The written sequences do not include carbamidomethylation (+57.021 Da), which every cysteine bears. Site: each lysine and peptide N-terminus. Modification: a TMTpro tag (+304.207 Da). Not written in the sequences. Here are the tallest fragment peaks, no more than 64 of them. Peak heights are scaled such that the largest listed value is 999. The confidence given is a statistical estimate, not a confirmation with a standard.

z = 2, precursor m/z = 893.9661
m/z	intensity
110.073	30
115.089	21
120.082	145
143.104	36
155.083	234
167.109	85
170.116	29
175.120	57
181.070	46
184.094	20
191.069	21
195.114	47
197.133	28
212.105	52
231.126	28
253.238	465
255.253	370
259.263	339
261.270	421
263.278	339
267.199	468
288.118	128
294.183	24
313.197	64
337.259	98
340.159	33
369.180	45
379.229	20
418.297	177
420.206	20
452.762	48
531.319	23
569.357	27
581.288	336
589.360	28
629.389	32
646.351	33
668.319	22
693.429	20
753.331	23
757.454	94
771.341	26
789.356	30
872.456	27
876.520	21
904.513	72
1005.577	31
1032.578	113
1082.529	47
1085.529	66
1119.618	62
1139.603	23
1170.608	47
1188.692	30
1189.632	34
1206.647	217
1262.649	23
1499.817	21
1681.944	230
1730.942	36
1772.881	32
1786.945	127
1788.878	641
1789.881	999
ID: IPNQFQSSPPVPGD
Confidence in the match: confident
Chemical formula: C74[13C]7H124N18[15N]2O25; Matched intensity: 21%; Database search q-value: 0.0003; Protein: Heme-binding protein 1 (Hebp1, G3HB42); Position in protein: 104-117; Organism: Cricetulus griseus; Termini: one end was not made by the enzyme
Marked peaks: imm. F (120.082), y2 (191.069), y3 (288.118), internal PPV (294.183), internal PNQ (340.159), y4-H2O (369.180), b1 (418.297), y6 (581.288), b3 (629.389), y7 (668.319), b4 (757.454), a5 (876.520), b5 (904.513), b6 (1032.578), b7 (1119.618), b8-NH3 (1189.632), b8 (1206.647), b11 (1499.817)

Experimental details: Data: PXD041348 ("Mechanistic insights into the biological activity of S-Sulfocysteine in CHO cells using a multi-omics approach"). This one is from Cricetulus griseus. Sample details: run type: fraction series; strain: CHO-K1 GS; material: cells; extract: tryptic peptides, high pH reversed-phase fraction; fraction: fraction 3. Proteolytic enzyme: trypsin. Acquired on timsTOF Pro.